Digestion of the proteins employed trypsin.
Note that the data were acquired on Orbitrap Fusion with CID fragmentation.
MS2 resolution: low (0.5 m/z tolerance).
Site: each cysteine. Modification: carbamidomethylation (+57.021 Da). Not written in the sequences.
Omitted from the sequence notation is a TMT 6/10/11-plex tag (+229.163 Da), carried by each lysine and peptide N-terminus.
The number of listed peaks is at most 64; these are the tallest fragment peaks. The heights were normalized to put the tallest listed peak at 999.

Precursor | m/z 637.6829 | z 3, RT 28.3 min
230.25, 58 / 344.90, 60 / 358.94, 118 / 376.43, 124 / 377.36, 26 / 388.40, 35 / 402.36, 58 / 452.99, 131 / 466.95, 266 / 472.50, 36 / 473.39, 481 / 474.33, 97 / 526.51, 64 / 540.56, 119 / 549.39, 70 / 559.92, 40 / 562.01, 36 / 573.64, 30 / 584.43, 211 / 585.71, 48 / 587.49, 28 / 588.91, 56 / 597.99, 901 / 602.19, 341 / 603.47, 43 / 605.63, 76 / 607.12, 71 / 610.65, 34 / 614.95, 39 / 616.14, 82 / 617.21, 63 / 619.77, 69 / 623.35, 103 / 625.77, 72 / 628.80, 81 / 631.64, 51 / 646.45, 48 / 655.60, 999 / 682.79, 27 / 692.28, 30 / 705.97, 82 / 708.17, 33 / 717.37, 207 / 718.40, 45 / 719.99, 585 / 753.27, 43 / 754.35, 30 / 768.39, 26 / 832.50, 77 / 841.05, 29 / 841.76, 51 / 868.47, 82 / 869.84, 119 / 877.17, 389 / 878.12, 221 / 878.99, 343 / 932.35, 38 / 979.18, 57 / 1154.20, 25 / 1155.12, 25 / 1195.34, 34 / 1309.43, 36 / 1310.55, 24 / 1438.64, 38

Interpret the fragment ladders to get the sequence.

Neutral precursor mass: 1910.027 Da, from m/z 637.6829 at charge 3+.

y-ion ladder, read starting at the C-terminus, from H2O plus a proton (19.018):
y1 376.43: +357.41 = K(+229.16)
y2 473.39: +96.96 = P
y3 602.19: +128.80 = E
y4 717.37: +115.18 = D
y5 832.50: +115.13 = D
Between the last y ion and the whole peptide (MH+): 1078.53 = a gap that this step does not resolve

b-ion series, N-terminus onward, starting at 1.007 (a proton):
b1 587.49: +586.48 = K(+229.16) with the terminal +229.16
b? 1438.64: +851.15 = a gap that this step does not resolve
How far from the last b ion to MH+ minus water? 454.38 = a mass that would fit K(+229.16) + P

b 587.49 plus y 832.50 differs from the neutral mass plus two protons by 492.05 = a gap that this step does not resolve

The steps fix K{492.05}DDEPK, where a mass stands for residues that they leave open.

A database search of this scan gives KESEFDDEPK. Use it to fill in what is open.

492.05 Da is ESEF, whose residues add up to 492.186.
Whole peptide: calculated 1910.024 Da, measured 1910.027.

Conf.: confident
Fragment annotation: 358.94 -> b2^2, 376.43 -> y1, 377.36 -> y1 13C, 402.36 -> b3^2, 466.95 -> b4^2, 473.39 -> y2, 474.33 -> y2 13C, 540.56 -> b5^2, 584.43 -> y3-H2O, 587.49 -> b1, 597.99 -> b6^2, 602.19 -> y3, 655.60 -> b7^2, 717.37 -> y4, 718.40 -> y4 13C, 719.99 -> b8^2, 768.39 -> b9^2, 832.50 -> y5, 1438.64 -> b8